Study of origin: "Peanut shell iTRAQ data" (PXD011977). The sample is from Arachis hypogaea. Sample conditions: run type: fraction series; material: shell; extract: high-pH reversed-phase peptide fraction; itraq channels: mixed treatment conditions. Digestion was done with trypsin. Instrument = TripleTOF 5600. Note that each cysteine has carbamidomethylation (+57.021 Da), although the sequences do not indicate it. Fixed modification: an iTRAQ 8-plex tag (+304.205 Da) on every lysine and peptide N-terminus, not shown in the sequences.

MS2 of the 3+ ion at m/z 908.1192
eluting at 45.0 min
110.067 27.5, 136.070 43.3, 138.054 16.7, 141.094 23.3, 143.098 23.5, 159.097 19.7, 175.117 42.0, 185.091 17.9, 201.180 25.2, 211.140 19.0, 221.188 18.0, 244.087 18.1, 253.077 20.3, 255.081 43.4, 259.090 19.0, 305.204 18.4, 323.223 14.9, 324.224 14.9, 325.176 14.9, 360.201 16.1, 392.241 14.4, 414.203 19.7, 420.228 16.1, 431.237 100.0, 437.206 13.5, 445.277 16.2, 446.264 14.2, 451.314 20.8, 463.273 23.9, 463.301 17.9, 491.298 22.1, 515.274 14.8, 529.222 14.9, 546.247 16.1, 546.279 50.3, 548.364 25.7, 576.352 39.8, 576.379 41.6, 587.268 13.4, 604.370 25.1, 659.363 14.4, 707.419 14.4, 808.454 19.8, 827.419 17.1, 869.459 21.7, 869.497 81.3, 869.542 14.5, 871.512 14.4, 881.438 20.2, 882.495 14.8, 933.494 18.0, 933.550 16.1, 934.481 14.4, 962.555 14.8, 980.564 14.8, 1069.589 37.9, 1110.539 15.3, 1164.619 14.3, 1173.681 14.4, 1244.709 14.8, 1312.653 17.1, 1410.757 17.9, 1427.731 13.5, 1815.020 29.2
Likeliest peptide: SAIMTTATTLDNEAEPLLN[Deamidated]AANR
Estimated confidence: 0.80
Interpreted peaks: y1 at 175.12, y3 at 360.20, y4 at 431.24, y8 at 869.50, y12 at 1312.65, b1 at 392.24, b2 at 463.27, b4 at 707.42, b5 at 808.45, b11 at 1410.76, y4-NH3 at 414.20, b2-H2O at 445.28, b9-H2O at 1164.62, a3 at 548.36